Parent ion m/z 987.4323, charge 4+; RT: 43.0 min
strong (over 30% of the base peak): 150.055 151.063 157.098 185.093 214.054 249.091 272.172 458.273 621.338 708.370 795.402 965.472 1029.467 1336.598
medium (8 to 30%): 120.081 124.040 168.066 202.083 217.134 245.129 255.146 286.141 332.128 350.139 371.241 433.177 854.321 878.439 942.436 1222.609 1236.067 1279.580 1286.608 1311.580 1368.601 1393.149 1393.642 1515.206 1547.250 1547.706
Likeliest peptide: TM(ox)TTNSSDPFLNSGTYHSRDESTDSGLSM(ox)SSYSVPR
How sure: 0.90
Elemental formula: C161H248N46O66S2 | Mass error: +2.4 ppm | Intensity explained: 71% | Bonds covered: 14 of 35 | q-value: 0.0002 | Protein match: Transcriptional coactivator YAP1 (YAP1, P46937) | Position in protein: 376-411 | Taxon: Homo sapiens | Residues the ladder does not order: T1-M2, T4-D8, P9-L11, S13-D24, S25-L27, P35-R36
Annotated peaks: 120.081 (immonium F), 185.093 (b2-CH4SO+), 202.083 (internal-NS), 217.134 (internal-PF-CO), 245.129 (internal-PF), 249.091 (b2+), 255.146 (y2-NH3+), 272.172 (y2+), 286.141 (b3-CH4SO+), 332.128 (b3-H2O+), 350.139 (b3+), 371.241 (y3+), 433.177 (b4-H2O+), 458.273 (y4+), 621.338 (y5+), 708.370 (y6+), 795.402 (y7+), 854.321 (b8+), 878.439 (y8-CH4SO+), 942.436 (y8+), 965.472 (y9-CH4SO+), 1029.467 (y9+), 1222.609 (y12-CH4SO+), 1279.580 (y24-CH4SO++), 1286.608 (y12+), 1311.580 (y24++), 1336.598 (y25-CH4SO++), 1368.601 (y25++)

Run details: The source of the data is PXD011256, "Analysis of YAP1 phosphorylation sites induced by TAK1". organism=Homo sapiens. Sample conditions: strain: HEK293T; material: cells; genotype: Flag-YAP with HA-TAK1 overexpression; extract: anti-Flag immunoprecipitate (YAP). The peptides come from proteins digested with trypsin. The peptide ions were fragmented by HCD; the mass spectrometer was LTQ Orbitrap Elite.